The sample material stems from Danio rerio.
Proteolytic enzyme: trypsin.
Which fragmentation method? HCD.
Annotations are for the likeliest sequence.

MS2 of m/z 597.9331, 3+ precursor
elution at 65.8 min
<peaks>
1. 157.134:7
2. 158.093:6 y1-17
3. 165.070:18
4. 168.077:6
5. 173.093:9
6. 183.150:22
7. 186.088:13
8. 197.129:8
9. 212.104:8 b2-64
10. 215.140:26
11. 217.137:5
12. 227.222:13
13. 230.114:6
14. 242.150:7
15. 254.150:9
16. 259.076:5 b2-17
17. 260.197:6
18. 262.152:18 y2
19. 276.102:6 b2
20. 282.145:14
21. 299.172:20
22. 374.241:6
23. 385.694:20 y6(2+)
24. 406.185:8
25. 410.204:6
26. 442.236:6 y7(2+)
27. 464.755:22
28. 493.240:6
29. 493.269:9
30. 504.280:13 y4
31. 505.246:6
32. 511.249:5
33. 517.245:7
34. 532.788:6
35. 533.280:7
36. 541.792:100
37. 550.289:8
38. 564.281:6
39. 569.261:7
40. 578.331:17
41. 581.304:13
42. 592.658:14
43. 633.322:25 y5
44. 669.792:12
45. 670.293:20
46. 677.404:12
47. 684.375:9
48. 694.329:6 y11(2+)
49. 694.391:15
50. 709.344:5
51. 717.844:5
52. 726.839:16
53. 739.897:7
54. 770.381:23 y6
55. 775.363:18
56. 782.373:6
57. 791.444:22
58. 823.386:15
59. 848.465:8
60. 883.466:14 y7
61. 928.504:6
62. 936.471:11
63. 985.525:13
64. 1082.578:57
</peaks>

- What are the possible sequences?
  M(+15.99)QEM(+15.99)EEVLHELESR
Certainty: 99%

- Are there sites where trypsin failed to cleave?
  No missed cleavages.

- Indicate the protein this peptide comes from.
  Myosin-9a isoform X1 (myh9a, A0A8M2BD16), residues 914 to 927.